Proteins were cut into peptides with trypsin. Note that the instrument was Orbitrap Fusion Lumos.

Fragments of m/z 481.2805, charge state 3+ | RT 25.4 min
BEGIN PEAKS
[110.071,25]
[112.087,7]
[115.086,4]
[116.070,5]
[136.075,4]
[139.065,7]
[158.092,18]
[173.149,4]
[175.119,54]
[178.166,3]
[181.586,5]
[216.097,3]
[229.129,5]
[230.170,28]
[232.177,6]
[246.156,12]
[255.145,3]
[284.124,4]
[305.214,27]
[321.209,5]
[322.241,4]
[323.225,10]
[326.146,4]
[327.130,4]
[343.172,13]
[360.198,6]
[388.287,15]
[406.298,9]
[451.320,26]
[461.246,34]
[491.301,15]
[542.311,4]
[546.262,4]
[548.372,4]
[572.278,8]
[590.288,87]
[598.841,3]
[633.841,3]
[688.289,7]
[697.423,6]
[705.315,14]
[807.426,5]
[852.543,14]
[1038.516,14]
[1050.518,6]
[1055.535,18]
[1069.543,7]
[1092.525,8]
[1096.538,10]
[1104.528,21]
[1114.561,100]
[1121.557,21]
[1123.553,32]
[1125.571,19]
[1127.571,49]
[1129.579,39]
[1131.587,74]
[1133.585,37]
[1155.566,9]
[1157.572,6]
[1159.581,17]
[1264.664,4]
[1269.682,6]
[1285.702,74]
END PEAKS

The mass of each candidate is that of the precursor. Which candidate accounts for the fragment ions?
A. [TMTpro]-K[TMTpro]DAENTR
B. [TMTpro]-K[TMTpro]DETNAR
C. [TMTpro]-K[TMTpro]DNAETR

Selected: B, [TMTpro]-K[TMTpro]DETNAR.

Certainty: high
Fragment assignments: 175.119 [y1]; 246.156 [y2]; 360.198 [y3]; 461.246 [y4]; 590.288 [y5]; 705.315 [y6]; 852.543 [b2]; 491.301 [b3(2+)]; 598.841 [b5(2+)]; 158.092 [y1-17]; 229.129 [y2-17]; 343.172 [y3-17]; 572.278 [y5-18]; 688.289 [y6-17]; 112.087 [imm(R-17)]; 305.214 [whole tag]